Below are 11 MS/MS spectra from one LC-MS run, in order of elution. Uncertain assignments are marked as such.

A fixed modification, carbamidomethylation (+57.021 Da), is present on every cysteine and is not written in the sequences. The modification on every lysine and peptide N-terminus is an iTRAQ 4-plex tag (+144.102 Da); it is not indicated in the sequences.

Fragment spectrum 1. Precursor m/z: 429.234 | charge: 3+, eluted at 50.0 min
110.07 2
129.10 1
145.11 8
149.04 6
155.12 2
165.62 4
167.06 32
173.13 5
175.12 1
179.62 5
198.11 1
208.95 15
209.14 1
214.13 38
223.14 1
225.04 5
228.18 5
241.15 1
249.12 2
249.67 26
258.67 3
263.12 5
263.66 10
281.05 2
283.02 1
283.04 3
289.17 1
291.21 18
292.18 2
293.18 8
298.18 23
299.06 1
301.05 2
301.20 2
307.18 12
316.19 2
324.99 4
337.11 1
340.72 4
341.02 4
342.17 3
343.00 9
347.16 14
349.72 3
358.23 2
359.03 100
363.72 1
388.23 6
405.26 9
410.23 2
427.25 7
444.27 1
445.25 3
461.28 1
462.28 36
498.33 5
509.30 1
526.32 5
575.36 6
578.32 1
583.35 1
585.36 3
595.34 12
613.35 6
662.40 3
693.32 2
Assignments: y1 (291.21), y2 (405.26), y3 (462.28), y4 (575.36), y5 (662.40), b2 (358.23), b2(2+) (179.62), b3(2+) (263.12), y2-NH3 (388.23), y3-H2O (444.27), y3-NH3 (445.25), b3-H3PO4 (427.25), b3-H3PO4(2+) (214.13), b4-H3PO4 (526.32), b4-H3PO4(2+) (263.66), b5-H3PO4 (613.35), b5-H2O (693.32), b5-H3PO4(2+) (307.18), b5-H2O(2+) (347.16), b6-H3PO4(2+) (363.72), cleaved tag (145.11)
Proposed sequence: RGS(ph)VSLGNK
Match probability: 99%
Next best: nothing close
Monoisotopic mass: 1284.6795 Da
Matched intensity: 39%
Protein's organism: Mus musculus

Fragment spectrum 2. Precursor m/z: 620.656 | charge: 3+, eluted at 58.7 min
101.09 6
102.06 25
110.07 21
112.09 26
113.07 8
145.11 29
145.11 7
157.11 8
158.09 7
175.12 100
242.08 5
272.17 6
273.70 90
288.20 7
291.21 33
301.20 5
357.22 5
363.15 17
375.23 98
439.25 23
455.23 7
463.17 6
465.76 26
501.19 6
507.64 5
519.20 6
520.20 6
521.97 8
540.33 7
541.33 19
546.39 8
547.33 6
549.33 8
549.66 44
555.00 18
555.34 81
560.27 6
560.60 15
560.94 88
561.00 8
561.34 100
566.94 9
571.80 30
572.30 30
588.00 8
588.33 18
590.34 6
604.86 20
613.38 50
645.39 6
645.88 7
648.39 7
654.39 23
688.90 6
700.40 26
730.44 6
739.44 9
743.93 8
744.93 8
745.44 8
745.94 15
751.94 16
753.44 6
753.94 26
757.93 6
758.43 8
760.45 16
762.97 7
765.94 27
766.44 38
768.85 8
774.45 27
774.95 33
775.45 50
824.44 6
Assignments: y1 (175.12), y2 (288.20), y3 (375.23), y6 (700.40), y9(2+) (613.38), y1-H2O (157.11), y1-NH3 (158.09), y3-H2O (357.22), y9-NH3(2+) (604.86), parent-H3PO4(3+) (588.00), imm(R-NH3) (112.09), cleaved tag (145.11)
Proposed sequence: S(ph)RS(ph)PRKPIDSLR
Match probability: 85%
Next best: nothing close
Monoisotopic mass: 1858.9423 Da
Matched intensity: 24%
Protein's organism: Mus musculus

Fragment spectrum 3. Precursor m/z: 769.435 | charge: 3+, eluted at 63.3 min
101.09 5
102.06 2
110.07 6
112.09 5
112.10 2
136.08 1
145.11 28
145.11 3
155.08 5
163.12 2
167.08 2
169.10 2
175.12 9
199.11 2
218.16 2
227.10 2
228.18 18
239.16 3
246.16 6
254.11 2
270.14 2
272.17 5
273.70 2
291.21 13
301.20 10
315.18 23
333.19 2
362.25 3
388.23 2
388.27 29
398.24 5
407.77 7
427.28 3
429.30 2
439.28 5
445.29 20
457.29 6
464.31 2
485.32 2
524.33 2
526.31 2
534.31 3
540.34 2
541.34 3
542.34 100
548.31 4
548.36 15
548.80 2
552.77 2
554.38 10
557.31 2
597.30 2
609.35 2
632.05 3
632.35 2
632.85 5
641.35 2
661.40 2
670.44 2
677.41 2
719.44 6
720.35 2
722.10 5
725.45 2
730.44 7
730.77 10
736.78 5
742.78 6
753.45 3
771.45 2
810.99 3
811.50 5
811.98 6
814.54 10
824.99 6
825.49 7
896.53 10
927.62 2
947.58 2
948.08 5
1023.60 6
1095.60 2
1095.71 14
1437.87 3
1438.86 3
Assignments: y1 (291.21), y2 (388.27), y3 (445.29), y4 (542.34), y5 (814.54), y5(2+) (407.77), y6 (927.62), y6(2+) (464.31), y8 (1095.71), y8(2+) (548.36), y12 (1437.87), y12(2+) (719.44), y15(2+) (947.58), y15(3+) (632.05), b1 (246.16), y3-H2O (427.28), y4-H2O (524.33), b2-H3PO4 (315.18), b5-H3PO4 (771.45), b9-H3PO4(2+) (557.31), b9-H2O(2+) (597.30), b11-H3PO4(2+) (641.35), a1 (218.16), parent-H3PO4(3+) (736.78), internal-PG (155.08), internal-AP (169.10), internal-PSK-H2O (439.28), internal-PSK (457.29), internal-PALK (554.38), cleaved tag (145.11), y12 13C (1438.86)
Proposed sequence: TS(ph)PSKPSSAPALKPGPK
Match probability: 75%
Next best: TSPS(ph)KPSSAPALKPGPK 25%
Too few site-determining ions to place the modification firmly.
Protein's organism: Mus musculus

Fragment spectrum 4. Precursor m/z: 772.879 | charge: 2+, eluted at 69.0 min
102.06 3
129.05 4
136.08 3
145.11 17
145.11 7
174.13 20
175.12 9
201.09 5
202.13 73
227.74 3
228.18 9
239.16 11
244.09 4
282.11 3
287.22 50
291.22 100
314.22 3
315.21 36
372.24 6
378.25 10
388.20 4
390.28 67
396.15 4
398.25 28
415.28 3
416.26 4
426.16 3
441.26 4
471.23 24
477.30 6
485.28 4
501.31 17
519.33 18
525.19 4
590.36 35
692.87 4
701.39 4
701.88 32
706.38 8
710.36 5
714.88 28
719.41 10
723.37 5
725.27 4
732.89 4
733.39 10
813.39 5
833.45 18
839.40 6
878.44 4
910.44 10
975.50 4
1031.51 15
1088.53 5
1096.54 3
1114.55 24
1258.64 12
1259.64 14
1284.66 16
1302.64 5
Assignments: y1 (291.22), y2 (390.28), y3 (519.33), y4 (590.36), y5 (719.41), y6 (833.45), b1 (202.13), b2 (315.21), b3 (416.26), y3-H2O (501.31), y5-H2O (701.39), y8-H3PO4 (1031.51), b3-H2O (398.25), b4-H3PO4 (485.28), a1 (174.13), a2 (287.22), internal-EA (201.09), internal-EN (244.09), imm(E) (102.06), cleaved tag (145.11)
Proposed sequence: GITS(ph)ENEAEVK
Match probability: 98%
Next best: nothing close
Monoisotopic mass: 1543.7375 Da
Matched intensity: 61%
Protein's organism: Mus musculus

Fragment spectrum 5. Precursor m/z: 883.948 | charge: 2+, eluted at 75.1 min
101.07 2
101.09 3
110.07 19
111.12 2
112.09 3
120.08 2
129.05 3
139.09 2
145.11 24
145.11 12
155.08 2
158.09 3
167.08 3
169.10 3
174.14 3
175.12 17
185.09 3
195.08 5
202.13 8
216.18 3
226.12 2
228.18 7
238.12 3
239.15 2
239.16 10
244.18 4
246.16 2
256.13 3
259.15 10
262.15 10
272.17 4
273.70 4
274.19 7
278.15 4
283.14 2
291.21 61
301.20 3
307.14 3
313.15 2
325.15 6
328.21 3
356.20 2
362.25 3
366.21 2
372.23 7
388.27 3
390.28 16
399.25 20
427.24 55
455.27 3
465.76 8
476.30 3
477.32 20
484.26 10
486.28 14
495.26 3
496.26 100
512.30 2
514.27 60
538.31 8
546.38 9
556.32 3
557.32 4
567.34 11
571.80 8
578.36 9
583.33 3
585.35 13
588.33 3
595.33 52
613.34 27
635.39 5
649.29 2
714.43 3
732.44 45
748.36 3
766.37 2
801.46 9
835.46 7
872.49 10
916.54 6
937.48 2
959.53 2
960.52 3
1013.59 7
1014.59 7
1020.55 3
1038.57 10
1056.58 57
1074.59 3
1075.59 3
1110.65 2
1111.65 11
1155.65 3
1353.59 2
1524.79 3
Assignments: y1 (291.21), y2 (390.28), y3 (477.32), y4 (578.36), y5 (635.39), y6 (732.44), b1 (202.13), b2 (259.15), b3 (356.20), b4 (427.24), b5 (514.27), b6 (613.34), y1-NH3 (274.19), y6-H2O (714.43), y7-H3PO4 (801.46), y8-H3PO4 (872.49), y9-H3PO4 (959.53), y10-H3PO4 (1056.58), y11-H3PO4 (1155.65), b5-H2O (496.26), b6-H2O (595.33), b10-H3PO4 (937.48), a1 (174.14), a3 (328.21), a4 (399.25), a5 (486.28), a6 (585.35), internal-GP (155.08), internal-PS-H2O (167.08), internal-PA (169.10), internal-PS (185.09), internal-GPA (226.12), internal-PAS-H2O (238.12), internal-PAS (256.13), internal-GPAS (313.15), cleaved tag (145.11), y9-H3PO4 13C (960.52)
Proposed sequence: GGPASVPSAS(ph)PGTSVK
Match probability: 95%
Next best: nothing close
Monoisotopic mass: 1765.8855 Da
Matched intensity: 69%
Protein's organism: Mus musculus

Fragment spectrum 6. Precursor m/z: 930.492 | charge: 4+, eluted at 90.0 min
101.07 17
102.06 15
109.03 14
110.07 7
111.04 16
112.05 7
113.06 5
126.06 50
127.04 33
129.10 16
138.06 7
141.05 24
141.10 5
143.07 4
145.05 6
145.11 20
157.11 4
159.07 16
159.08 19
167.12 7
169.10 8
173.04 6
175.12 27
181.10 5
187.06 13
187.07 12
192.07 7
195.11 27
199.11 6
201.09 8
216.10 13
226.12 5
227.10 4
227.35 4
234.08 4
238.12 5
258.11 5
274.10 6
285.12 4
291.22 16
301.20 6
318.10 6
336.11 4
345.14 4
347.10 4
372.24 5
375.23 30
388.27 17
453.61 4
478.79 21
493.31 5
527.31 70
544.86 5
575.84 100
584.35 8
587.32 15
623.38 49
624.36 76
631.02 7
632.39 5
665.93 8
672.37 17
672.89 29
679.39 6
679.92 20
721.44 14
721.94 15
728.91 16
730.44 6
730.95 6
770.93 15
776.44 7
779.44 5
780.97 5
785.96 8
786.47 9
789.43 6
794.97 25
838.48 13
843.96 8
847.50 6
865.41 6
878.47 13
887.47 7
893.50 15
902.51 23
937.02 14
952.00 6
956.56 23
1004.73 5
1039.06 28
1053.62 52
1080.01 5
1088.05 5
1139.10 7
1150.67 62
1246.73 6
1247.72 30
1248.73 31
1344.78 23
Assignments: y1 (175.12), y3 (375.23), y5 (587.32), y7 (956.56), y7(2+) (478.79), y8 (1053.62), y8(2+) (527.31), y9 (1150.67), y9(2+) (575.84), y10 (1247.72), y10(2+) (624.36), y11 (1344.78), y11(2+) (672.89), b8(2+) (672.37), b9(2+) (728.91), b10(2+) (779.44), b11(2+) (843.96), b12(2+) (887.47), b16(2+) (1088.05), y1-H2O (157.11), b8-H3PO4(2+) (623.38), b9-H3PO4(2+) (679.92), b10-H3PO4(2+) (730.44), b10-NH3(2+) (770.93), b11-H3PO4(2+) (794.97), b12-H3PO4(2+) (838.48), b12-H2O(2+) (878.47), b13-H3PO4(2+) (902.51), b16-H3PO4(2+) (1039.06), b18-H3PO4(2+) (1139.10), internal-SA (159.08), internal-PP-CO (167.12), internal-AD (187.07), internal-PP (195.11), internal-EP-CO (199.11), internal-AE (201.09), internal-SQ (216.10), internal-EP (227.10), internal-ADA (258.11), internal-SAD (274.10), internal-ESQ (345.14), internal-PPKPD (679.39), internal-PPPKPD (776.44), imm(Q) (101.07), imm(E) (102.06), cleaved tag (145.11), b10-H3PO4(2+) 13C (730.95), y10 13C (1248.73)
Proposed sequence: T(ph)KSKGSLEITESQSADAEPPPPPKPDLSR
Match probability: 40%
Next best: TKSKGS(ph)LEITESQSADAEPPPPPKPDLSR 30%; TKS(ph)KGSLEITESQSADAEPPPPPKPDLSR 25%
Too few site-determining ions to place the modification firmly.
Protein's organism: Mus musculus

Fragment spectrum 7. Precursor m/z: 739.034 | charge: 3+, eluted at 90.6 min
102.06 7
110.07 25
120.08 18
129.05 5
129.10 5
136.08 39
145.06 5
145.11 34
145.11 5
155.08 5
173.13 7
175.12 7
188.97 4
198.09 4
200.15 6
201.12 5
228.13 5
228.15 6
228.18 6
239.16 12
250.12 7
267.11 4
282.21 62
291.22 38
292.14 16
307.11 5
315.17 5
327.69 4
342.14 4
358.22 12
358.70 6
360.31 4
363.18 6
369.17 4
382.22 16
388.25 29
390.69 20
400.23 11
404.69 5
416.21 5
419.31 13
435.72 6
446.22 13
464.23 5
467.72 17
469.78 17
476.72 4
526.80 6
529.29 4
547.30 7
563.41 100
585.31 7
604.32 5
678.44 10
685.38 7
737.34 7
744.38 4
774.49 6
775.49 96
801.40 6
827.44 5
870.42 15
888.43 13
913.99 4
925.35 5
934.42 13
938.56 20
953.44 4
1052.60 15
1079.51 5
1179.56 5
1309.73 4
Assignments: y1 (291.22), y2 (563.41), y2(2+) (282.21), y3 (678.44), y4 (775.49), y4(2+) (388.25), y5 (938.56), y5(2+) (469.78), y6 (1052.60), y6(2+) (526.80), y9 (1309.73), b1 (292.14), b2 (363.18), b3 (464.23), y13-H3PO4(2+) (827.44), b3-CH4SO (400.23), b3-H2O (446.22), b4-CH4SO (547.30), b5-CH4SO (604.32), b6-H3PO4 (737.34), b11-H3PO4 (1179.56), internal-GS (145.06), internal-SI-CO (173.13), internal-SI (201.12), internal-IN (228.13), internal-SIN (315.17), imm(F) (120.08), imm(Y) (136.08), cleaved tag (145.11)
Proposed sequence: M(ox)ATFGS(ph)AGSINYPDKK
Match probability: 95%
Next best: M(ox)AT(ph)FGSAGSINYPDKK 5%
Too few site-determining ions to place the modification firmly.
Monoisotopic mass: 2214.0757 Da
Matched intensity: 65%
Protein's organism: Mus musculus

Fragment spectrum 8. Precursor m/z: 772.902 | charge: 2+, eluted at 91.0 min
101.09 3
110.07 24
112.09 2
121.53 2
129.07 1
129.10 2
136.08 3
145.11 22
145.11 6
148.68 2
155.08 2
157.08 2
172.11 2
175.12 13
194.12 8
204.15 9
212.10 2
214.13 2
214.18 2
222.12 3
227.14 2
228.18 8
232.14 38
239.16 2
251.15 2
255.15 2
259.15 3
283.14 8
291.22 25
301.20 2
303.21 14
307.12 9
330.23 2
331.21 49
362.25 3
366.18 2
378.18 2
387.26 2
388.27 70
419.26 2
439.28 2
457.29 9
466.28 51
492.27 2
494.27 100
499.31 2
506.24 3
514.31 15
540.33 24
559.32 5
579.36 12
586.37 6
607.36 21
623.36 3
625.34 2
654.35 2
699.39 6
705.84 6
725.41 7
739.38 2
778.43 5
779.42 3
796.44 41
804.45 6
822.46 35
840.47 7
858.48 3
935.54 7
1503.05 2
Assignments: y1 (291.22), y2 (388.27), b1 (232.14), b2 (331.21), b3 (494.27), b4 (607.36), y3-H3PO4 (457.29), y7-H3PO4 (840.47), a1 (204.15), a2 (303.21), a3 (466.28), a4 (579.36), internal-PG (155.08), internal-PGQ (283.14), imm(Y) (136.08), cleaved tag (145.11)
Proposed sequence: SVYLPGQTS(ph)PK
Match probability: 90%
Next best: SVYLPGQT(ph)SPK 5%
Too few site-determining ions to place the modification firmly.
Monoisotopic mass: 1543.7891 Da
Matched intensity: 59%
Protein's organism: Mus musculus

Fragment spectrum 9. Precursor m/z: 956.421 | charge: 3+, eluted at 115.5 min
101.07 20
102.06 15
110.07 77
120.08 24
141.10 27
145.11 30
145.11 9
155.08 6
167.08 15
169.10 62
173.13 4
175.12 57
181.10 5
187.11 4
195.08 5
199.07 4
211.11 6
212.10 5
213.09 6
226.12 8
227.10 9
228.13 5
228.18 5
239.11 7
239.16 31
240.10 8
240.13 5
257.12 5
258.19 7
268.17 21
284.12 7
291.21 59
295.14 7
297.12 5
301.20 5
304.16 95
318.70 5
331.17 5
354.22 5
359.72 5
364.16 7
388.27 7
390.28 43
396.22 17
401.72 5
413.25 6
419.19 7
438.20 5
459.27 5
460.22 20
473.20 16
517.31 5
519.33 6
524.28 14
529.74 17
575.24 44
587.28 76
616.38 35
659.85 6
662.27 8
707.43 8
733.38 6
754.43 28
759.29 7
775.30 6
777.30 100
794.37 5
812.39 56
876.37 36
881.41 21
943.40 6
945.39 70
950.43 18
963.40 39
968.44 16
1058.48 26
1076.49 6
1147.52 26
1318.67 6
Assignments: y1 (175.12), y2 (304.16), y3 (419.19), y5 (587.28), y7 (812.39), b2 (331.17), b3 (460.22), b4 (575.24), b5 (662.27), b6 (777.30), b7 (876.37), b8 (963.40), b9 (1076.49), b10 (1147.52), y4-NH3 (473.20), y8-H3PO4 (881.41), y9-H3PO4 (968.44), b6-H2O (759.29), b8-H2O (945.39), b9-H2O (1058.48), internal-AP-CO (141.10), internal-AP (169.10), internal-VS (187.11), internal-PQ (226.12), internal-VQ (228.13), internal-APA (240.13), internal-QQ (257.12), internal-PAV (268.17), internal-PAD (284.12), internal-PAVQ (396.22), internal-PAVQQ (524.28), imm(Q) (101.07), imm(E) (102.06), cleaved tag (145.11)
Proposed sequence: GEEDSDVSLAPAVQQMSS(ph)PQPADER
Match probability: 95%
Next best: nothing close
Monoisotopic mass: 2866.2450 Da
Matched intensity: 64%
Protein's organism: Mus musculus

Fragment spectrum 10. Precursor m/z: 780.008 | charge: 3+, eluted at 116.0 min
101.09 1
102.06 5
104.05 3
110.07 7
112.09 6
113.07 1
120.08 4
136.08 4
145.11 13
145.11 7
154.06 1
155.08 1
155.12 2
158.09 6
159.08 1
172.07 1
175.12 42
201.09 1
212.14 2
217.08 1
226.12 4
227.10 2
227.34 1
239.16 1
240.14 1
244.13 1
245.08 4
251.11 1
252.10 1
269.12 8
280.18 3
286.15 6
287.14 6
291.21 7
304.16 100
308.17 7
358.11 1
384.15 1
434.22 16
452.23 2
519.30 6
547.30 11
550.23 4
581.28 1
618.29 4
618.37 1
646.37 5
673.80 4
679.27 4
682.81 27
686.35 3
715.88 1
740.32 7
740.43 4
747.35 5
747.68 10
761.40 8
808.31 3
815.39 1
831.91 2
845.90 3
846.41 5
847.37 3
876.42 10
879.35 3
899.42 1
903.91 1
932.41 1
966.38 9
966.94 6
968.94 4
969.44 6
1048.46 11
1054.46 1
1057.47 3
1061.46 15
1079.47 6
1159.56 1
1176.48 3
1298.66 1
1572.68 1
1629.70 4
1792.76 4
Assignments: y1 (175.12), y2 (304.16), y4 (550.23), y5 (679.27), y6 (808.31), y7 (879.35), y8 (966.38), y9 (1079.47), y10(2+) (618.29), y11(2+) (682.81), y12(2+) (740.32), y14(2+) (847.37), y15(2+) (903.91), b1 (308.17), y1-NH3 (158.09), y2-H2O (286.15), y2-NH3 (287.14), y9-H2O (1061.46), y11-H2O(2+) (673.80), y17-H3PO4(2+) (966.94), b3-H3PO4 (434.22), b4-H3PO4 (547.30), b5-H3PO4 (646.37), b6-H3PO4 (761.40), b7-H3PO4 (876.42), b9-H3PO4(2+) (581.28), b14-H3PO4(2+) (845.90), b16-H3PO4(2+) (968.94), a1 (280.18), parent-H3PO4(3+) (747.35), internal-SA (159.08), internal-AE (201.09), internal-DE-CO (217.08), internal-DE (245.08), imm(E) (102.06), imm(M) (104.05), imm(R-NH3) (112.09), imm(Y) (136.08), cleaved tag (145.11), parent-H3PO4(3+) 13C (747.68), b14-H3PO4(2+) 13C (846.41), b16-H3PO4(2+) 13C (969.44)
Proposed sequence: YGS(ph)IVDDERLSAEEMDER
Match probability: 99%
Next best: nothing close
Monoisotopic mass: 2336.9954 Da
Matched intensity: 78%
Protein's organism: Mus musculus

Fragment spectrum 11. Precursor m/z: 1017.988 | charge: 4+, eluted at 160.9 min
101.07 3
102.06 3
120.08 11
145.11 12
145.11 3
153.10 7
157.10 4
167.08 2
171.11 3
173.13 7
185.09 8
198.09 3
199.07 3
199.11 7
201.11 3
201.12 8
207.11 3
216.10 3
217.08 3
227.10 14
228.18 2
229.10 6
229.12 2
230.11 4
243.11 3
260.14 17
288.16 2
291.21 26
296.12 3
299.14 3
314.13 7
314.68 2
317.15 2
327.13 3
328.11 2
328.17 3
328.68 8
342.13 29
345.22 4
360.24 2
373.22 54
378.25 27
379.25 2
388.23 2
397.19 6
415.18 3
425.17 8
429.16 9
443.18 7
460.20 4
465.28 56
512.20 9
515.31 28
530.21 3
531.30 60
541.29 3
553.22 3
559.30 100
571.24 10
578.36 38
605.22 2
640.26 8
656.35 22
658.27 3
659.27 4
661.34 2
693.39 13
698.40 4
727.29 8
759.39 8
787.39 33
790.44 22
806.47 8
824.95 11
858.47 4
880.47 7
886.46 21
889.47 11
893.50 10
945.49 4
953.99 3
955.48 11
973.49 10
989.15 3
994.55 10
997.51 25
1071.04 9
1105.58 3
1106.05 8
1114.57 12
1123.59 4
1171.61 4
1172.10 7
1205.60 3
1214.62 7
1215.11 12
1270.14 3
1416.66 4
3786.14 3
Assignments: y1 (291.21), y2 (378.25), y3 (465.28), y4 (578.36), y5 (693.39), y6 (806.47), y7 (893.50), y8 (994.55), y9 (1123.59), y10(2+) (698.40), y12(2+) (790.44), b1 (260.14), b2 (373.22), b3 (559.30), b4 (656.35), b5 (787.39), b6 (886.46), b7 (973.49), y2-H2O (360.24), y9-H2O (1105.58), y13-H3PO4(2+) (824.95), y14-H3PO4(2+) (889.47), y15-H3PO4(2+) (953.99), y16-H3PO4(2+) (997.51), y17-H3PO4(2+) (1071.04), y18-H3PO4(2+) (1114.57), y20-H3PO4(2+) (1214.62), b3-H2O (541.29), b7-H2O (955.48), a2 (345.22), a3 (531.30), a5 (759.39), a6 (858.47), internal-SP-CO (157.10), internal-SP-H2O (167.08), internal-SL-CO (173.13), internal-SP (185.09), internal-QS-H2O (198.09), internal-DT-H2O (199.07), internal-PE-CO (199.11), internal-PM-CO (201.11), internal-SL (201.12), internal-QS (216.10), internal-DT (217.08), internal-PE (227.10), internal-PM (229.10), internal-LD (229.12), internal-TQ (230.11), internal-SLS (288.16), internal-SPE-H2O (296.12), internal-TQS-H2O (299.14), internal-SPE (314.13), internal-TQS (317.15), internal-PMV (328.17), internal-PED (342.13), internal-WPM (415.18), internal-SPED (429.16), internal-PEDT (443.18), internal-PEDTQ (571.24), internal-PEDTQS (658.27), imm(Q) (101.07), imm(E) (102.06), imm(F) (120.08), cleaved tag (145.11), y20-H3PO4(2+) 13C (1215.11)
Proposed sequence: DLWPMVSPEDTQSLSFSEES(ph)PSKETSLDISSK
Match probability: 98%
Next best: nothing close
Monoisotopic mass: 4067.9176 Da
Matched intensity: 83%
Protein's organism: Mus musculus

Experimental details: organism=Mus musculus. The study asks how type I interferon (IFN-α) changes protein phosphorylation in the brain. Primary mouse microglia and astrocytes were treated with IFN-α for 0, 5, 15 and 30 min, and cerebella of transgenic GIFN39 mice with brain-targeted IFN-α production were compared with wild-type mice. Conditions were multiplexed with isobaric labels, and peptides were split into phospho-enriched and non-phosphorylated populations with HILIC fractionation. Proteolysis was carried out with trypsin. Spectrometer: Q Exactive.